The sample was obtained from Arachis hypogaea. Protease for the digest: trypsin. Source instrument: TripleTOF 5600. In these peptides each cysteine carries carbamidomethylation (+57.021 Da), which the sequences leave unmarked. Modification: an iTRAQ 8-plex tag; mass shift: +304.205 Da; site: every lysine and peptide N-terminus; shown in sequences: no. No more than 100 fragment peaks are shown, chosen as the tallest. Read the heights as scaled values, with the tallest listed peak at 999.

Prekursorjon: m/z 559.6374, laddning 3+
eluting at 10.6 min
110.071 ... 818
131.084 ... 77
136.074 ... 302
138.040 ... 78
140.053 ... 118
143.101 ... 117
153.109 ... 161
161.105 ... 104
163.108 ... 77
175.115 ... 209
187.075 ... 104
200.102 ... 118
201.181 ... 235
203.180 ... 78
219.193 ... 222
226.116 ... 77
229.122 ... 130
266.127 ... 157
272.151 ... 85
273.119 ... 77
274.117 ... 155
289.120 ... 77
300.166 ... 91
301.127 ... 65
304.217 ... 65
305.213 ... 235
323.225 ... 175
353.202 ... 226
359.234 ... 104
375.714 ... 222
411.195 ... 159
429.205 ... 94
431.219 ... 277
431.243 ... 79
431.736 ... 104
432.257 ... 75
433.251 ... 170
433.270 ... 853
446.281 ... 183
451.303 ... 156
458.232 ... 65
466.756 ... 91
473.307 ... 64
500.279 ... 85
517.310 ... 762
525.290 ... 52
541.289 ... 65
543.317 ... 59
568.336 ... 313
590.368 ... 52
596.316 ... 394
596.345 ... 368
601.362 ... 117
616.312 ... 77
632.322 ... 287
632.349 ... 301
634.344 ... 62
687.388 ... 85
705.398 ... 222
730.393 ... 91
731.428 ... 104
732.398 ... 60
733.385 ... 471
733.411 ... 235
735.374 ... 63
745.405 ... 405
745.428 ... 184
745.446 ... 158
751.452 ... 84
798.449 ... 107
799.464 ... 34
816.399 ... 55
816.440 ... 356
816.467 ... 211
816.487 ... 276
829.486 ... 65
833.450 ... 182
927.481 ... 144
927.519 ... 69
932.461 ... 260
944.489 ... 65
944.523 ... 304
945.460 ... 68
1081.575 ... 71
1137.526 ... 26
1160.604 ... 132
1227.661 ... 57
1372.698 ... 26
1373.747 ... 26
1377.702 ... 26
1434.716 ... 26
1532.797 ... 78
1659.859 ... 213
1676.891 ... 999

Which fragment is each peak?
175.115: y1 +R
359.234: y3 +IA
517.310: y5 +AS
745.428: y7 +LD
816.467: y8 +A
944.523: y9 +Q
1081.575: y10 +H
541.289: y10^2+
433.270: b1 +Q
596.345: b2 +Y
733.385: b3 +H
466.756: b5^2+ +QA
1160.604: b7 +LD
616.312: b8^2+ +A
500.279: y5-NH3
798.449: y8-H2O
927.481: y9-NH3
458.232: b5-NH3^2+
568.336: a2
705.398: a3
110.071: imm H
136.074: imm Y
305.213: intact tag

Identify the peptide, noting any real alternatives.
QYHQALDASIAR [very high]